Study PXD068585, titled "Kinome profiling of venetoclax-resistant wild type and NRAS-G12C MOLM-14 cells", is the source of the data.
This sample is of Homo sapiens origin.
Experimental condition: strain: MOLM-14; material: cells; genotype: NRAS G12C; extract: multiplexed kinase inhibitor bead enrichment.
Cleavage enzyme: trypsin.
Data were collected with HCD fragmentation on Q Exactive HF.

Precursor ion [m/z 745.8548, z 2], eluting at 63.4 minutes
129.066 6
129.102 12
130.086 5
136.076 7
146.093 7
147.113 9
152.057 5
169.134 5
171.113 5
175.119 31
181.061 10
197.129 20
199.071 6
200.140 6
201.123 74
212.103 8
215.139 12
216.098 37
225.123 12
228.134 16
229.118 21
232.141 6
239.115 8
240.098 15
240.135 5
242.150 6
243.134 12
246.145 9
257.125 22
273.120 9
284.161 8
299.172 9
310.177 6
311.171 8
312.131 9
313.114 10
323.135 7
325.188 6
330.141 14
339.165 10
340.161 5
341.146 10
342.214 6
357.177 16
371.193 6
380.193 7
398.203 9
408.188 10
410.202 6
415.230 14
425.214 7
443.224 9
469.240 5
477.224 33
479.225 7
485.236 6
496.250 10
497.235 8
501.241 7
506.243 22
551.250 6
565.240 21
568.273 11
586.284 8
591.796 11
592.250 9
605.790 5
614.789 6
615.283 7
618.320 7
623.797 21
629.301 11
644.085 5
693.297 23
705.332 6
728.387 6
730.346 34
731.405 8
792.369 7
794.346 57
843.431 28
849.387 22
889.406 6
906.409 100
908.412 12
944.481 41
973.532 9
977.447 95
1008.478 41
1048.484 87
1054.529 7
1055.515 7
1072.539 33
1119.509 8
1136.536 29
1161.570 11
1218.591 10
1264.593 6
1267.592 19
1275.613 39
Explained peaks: 906.409: y9, 977.447: y10, 1048.484: y11, 1275.613: y14, 216.098: b2, 477.224: y4, 175.119: y1, 257.125: internal-AAGG, 849.387: y8, 228.134: internal-GGL, 415.230: a5, 330.141: b4, 1161.570: y12, 629.301: y14-H2O++, 568.273: b7-NH3, 313.114: b4-NH3, 1218.591: y13, 496.250: b6-H2O, 299.172: internal-GGLA, 443.224: b5, 592.250: y5, 273.120: b3, 312.131: b4-H2O, 497.235: b6-NH3, 425.214: b5-H2O, 792.369: y7, 705.332: y6, 232.141: y2, 199.071: b2-NH3, 242.150: internal-GLA
Leading candidate: SQGGLAAGGSLDMNGR
Confidence: 0.99
Next best: nothing close
Modifications: none; Chemical formula: C58H99N21O23S; Calculated monoisotopic mass: 1489.6943 Da; Explained intensity: 42%; Backbone bonds with an ion: 13 of 15; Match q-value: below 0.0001; Measured neutral mass: 1489.695 Da; Residues whose order the peaks leave open: S1-Q2, M13-N14